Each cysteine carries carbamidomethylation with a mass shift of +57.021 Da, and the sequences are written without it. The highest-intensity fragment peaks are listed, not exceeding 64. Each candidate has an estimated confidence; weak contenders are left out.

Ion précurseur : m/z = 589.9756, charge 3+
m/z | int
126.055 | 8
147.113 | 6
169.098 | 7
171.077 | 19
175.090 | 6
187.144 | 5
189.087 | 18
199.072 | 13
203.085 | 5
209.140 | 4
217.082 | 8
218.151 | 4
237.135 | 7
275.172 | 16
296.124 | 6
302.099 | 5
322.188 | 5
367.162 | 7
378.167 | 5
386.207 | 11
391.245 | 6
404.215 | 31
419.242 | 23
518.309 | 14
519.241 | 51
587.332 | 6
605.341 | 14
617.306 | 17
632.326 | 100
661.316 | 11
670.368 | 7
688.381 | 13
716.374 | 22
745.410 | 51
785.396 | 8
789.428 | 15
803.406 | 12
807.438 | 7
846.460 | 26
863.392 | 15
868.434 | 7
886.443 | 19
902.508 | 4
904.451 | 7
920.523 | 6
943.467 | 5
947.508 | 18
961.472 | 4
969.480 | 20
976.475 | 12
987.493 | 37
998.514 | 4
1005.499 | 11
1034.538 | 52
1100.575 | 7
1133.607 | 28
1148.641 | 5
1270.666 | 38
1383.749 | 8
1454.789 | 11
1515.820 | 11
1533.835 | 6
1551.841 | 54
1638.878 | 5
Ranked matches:
1. ESPAIHVSTTLLDEGAK (very high, 99%)
PTMs: none | Elemental formula: C76H126N20O28 | Calculated mass: 1766.9050 Da | Precursor error: -0.0 ppm | Explained intensity: 72% | Bond coverage: 16 of 16 | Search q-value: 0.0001 | Protein match: UDP-glucose 6-dehydrogenase (LOC113507917, A0A7E5X0H5) | Position in protein: 346-362 | Protein's organism: Trichoplusia ni | Order not shown by the fragments: none
Identified fragments:
y1 147.113
int(PA) 169.098
a2 189.087
b2-H2O 199.072
int(HV-CO) 209.140
b2 217.082
y2 218.151
int(HV) 237.135
y3 275.172
b3-H2O 296.124
int(DEG) 302.099
int(AIH) 322.188
b4-H2O 367.162
y4-H2O 386.207
y4 404.215
int(PAIH) 419.242
int(PAIHV) 518.309
y5 519.241
int(PAIHVS) 605.341
b6-H2O 617.306
y6 632.326
b7-H2O 716.374
y7 745.410
b8-H2O 803.406
y8 846.460
b9-H2O 904.451
y9 947.508
b10-H2O 1005.499
y10 1034.538
y11 1133.607
y12 1270.666
y13 1383.749
y14 1454.789
y15-H2O 1533.835
y15 1551.841
y16 1638.878

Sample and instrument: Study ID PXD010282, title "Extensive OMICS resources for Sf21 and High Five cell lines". The study covers Spodoptera frugiperda and Trichoplusia ni. Conditions of this sample: strain: High Five; material: cells; extract: tryptic peptides, high pH reversed-phase prefractionated; method: MaxQuant Andromeda peak list, HCD FTMS. Enzyme: trypsin. The software merged each recognised isotope cluster into one peak at charge 1.